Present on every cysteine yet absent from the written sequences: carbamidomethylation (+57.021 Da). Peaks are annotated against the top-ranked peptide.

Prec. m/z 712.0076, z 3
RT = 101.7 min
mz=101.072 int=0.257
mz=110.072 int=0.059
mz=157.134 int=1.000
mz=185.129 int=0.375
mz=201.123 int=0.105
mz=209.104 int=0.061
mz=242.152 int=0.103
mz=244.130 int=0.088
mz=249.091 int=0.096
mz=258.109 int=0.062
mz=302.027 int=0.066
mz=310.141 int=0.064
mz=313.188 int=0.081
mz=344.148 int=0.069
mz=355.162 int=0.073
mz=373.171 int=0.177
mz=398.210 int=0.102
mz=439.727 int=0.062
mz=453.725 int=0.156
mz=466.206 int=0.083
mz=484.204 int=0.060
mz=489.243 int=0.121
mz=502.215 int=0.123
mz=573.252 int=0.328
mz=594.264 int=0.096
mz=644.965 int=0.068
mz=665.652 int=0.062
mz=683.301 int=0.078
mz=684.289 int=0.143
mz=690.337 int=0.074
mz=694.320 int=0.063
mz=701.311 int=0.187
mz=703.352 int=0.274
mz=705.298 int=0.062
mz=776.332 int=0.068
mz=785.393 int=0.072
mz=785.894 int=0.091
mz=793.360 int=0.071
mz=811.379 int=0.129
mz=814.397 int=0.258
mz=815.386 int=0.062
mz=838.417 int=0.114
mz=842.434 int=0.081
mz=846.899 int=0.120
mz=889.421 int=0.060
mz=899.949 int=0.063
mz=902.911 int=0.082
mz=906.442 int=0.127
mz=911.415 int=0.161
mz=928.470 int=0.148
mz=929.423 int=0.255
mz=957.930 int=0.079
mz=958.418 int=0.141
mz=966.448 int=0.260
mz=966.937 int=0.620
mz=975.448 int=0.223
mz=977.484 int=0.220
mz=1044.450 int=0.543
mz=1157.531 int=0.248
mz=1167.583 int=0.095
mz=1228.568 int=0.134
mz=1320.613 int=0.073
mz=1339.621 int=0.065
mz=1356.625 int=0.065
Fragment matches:
immonium Q: 101.072
immonium H: 110.072
a2: 157.134
b2: 185.129
AH internal: 209.104
LQ internal: 242.152
y2: 244.130
QE internal: 258.109
b3: 313.188
LDD internal: 344.148
y3-H2O: 355.162
y3: 373.171
b8++: 453.725
QEAH internal: 466.206
y4-H2O: 484.204
b9++: 489.243
y4: 502.215
y5: 573.252
y6-H2O: 683.301
y6-NH3: 684.289
y6: 701.311
y14++: 811.379
y7: 814.397
y15++: 846.899
b8-NH3: 889.421
y16-NH3++: 902.911
b8: 906.442
y16++: 911.415
y8: 929.423
y17-H2O++: 966.448
y17-NH3++: 966.937
y17++: 975.448
b9: 977.484
y9: 1044.450
y10: 1157.531
y11: 1228.568
b12: 1320.613
y12: 1356.625
Peptide call: ALQEAHQQALDDLQAEED[-18.0106]K
Confidence: 80%
Alternative assignments: ALQEAHQQALDDLQAEE[-18.0106]DK (10%)
The fragments leave the site open.
Precursor neutral mass: 2133.001 Da

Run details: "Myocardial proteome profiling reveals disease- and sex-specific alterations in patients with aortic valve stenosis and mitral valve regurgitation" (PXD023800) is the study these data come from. Sample: Homo sapiens. The sample: run type: pooled QC; method: Q Exactive HF-X, label-free data-dependent acquisition, unfractionated. Proteolysis: trypsin. MS/MS fragmentation: HCD.